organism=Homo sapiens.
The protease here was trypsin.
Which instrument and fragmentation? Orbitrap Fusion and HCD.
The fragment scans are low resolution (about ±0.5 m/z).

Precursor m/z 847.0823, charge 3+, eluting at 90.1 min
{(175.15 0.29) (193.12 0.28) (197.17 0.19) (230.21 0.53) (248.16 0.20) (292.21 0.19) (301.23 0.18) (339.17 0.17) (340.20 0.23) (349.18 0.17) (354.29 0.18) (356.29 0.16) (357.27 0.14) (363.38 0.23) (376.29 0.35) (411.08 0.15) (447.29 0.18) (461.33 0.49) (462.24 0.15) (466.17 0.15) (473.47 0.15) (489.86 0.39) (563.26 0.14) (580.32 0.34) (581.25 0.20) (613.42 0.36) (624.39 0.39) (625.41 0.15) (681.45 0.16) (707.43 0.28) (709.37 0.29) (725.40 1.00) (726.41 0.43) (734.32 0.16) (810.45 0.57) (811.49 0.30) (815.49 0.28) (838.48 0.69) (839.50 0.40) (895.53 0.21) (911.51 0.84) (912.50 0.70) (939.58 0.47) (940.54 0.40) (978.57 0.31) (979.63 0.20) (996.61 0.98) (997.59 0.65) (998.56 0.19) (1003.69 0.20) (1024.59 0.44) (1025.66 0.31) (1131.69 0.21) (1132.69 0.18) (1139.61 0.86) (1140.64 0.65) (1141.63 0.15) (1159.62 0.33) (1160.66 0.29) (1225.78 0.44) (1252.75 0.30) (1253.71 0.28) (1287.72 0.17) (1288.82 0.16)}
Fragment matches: y1 +R at 175.15, y3 +QY at 466.17, y4 +N at 580.32, y5 +E at 709.37, y6 +T at 810.45, y7 +T at 911.51, y8 +I at 1024.59, y9 +D at 1139.61, y10 +I at 1252.75, b1 +(tmt)-A at 301.23, b2 +C(cam) at 461.33, b3 +Y at 624.39, b4 +T at 725.40, b4^2+ at 363.38, b5 +L at 838.48, b6 +T at 939.58, b7 +G at 996.61, b8 +Y at 1159.62, b9 +Q at 1287.72, y4-NH3 at 563.26, b4-H2O at 707.43, b7-H2O at 978.57, a8 at 1131.69, b2 isotope at 462.24, b3 isotope at 625.41, b4 isotope at 726.41, y6 isotope at 811.49, b5 isotope at 839.50, b7-H2O isotope at 979.63, b7 isotope at 997.59, y8 isotope at 1025.66, y9 isotope at 1140.64, b8 isotope at 1160.66, y10 isotope at 1253.71, b9 isotope at 1288.82
Candidates:
1. (tmt)-AC(cam)YTLTGYQIDITTENQYR | 0.99
Modifications: a TMT 6/10/11-plex tag on the N-terminus and carbamidomethylation on C2
Molecular formula: C108[13C]4H172N27[15N]O37S
Calculated monoisotopic mass: 2538.2263 Da
Precursor mass error: -0.5 ppm
Bonds covered: 17 of 18
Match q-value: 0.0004
From protein: Mitotic spindle assembly checkpoint protein MAD1 (MAD1L1, Q9Y6D9)
Residues: 632-650